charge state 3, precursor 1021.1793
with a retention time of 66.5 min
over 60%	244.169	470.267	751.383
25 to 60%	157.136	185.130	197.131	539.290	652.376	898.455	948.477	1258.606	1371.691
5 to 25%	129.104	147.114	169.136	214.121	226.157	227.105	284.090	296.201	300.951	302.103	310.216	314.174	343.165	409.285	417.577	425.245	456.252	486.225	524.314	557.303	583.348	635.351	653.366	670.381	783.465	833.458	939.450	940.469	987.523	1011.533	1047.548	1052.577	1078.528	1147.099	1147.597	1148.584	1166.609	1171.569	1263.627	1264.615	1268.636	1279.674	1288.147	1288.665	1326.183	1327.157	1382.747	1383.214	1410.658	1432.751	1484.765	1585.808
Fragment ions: 147.11 = y1 +K, 244.17 = y2 +P, 470.27 = y4 +PE, 583.35 = y5 +I, 833.46 = y7 +SY, 948.48 = y8 +D, 1047.55 = y9 +V, 1148.58 = y10 +T, 1263.63 = y11 +D, 1410.66 = y12 +M(ox), 1288.15 = y22^2, 185.13 = b2 +AL, 314.17 = b3 +E, 486.23 = b5 +GD, 939.45 = b9, 1166.61 = b11 +KV, 129.10 = y1-18, 226.16 = y2-18, 157.14 = a2, 284.09 = int EGD-18, 302.10 = int EGD
Candidates: {"ALEGDPEQVKVIEELM(ox)DTVDSYIPEPK with an M+1 precursor": "80%"}
Neutral mass: 3060.516 Da (M+1 peak)

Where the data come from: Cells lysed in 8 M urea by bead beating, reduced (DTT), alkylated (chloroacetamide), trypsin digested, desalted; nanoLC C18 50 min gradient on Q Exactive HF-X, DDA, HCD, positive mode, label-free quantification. Sample details: material: bacterial cells; medium: meat simulation medium; time: exponential growth phase. The digest was prepared with trypsin. The spectra come from Q Exactive HF-X, and fragmentation was by HCD.